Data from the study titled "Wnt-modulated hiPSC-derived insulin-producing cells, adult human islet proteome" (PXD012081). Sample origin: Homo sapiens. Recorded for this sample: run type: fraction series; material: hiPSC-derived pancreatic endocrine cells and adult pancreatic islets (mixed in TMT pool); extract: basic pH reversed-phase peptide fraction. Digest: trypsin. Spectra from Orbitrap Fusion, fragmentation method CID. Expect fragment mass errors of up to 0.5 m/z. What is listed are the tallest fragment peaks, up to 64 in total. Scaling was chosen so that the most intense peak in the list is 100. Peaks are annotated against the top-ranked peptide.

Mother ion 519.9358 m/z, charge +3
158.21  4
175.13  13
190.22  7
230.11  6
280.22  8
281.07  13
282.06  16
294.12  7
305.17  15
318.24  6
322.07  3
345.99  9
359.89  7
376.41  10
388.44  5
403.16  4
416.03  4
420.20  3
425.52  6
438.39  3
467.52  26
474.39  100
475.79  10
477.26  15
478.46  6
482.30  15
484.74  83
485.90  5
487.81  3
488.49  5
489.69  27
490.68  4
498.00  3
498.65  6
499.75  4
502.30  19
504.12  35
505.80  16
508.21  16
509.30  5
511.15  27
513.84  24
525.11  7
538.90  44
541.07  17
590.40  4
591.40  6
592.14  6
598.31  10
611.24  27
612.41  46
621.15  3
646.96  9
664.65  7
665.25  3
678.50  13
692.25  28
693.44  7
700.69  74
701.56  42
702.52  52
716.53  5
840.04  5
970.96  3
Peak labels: 474.39 = b5²⁺ | 612.41 = b7²⁺ | 538.90 = b6²⁺ | 692.25 = b8²⁺ | 611.24 = y4 | 482.30 = y3 | 477.26 = y8-H2O²⁺ | 175.13 = y1 | 359.89 = b2²⁺ | 388.44 = b3²⁺
Candidate sequences:
1) (+229.16)-K(+229.16)MGGDEFC(+57.02)R - 99%
Mods: a TMT 6/10/11-plex tag on the N-terminus, a TMT 6/10/11-plex tag on K1 and carbamidomethylation on C8; Calculated monoisotopic mass: 1556.7845 Da; Error: +0.7 ppm; Cleavages seen: 6 of 8; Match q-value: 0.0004; Taxon: Homo sapiens; Neutral mass: 1556.786 Da; Stretches of unproven order: K1-M2, G4-D5